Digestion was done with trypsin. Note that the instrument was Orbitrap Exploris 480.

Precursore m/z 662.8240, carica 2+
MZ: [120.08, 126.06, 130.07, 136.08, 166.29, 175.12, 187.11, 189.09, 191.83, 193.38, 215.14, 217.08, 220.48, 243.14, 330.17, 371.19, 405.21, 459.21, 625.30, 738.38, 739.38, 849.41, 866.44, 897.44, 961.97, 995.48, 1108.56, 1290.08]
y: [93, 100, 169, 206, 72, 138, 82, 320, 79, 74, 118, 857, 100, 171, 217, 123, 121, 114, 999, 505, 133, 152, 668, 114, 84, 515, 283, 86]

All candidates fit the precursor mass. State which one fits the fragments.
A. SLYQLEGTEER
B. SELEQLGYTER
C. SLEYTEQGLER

B. Matched ions (b and y): 1 for A, 10 for B and 3 for C.

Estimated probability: 99%
Fragment assignments:
175.12,y1
405.21,y3
625.30,y5
738.38,y6
866.44,y7
995.48,y8
1108.56,y9
217.08,b2
330.17,b3
459.21,b4
849.41,y7-17
189.09,a2
215.14,internal EL-28
243.14,internal EL
371.19,internal LEQ
136.08,imm Y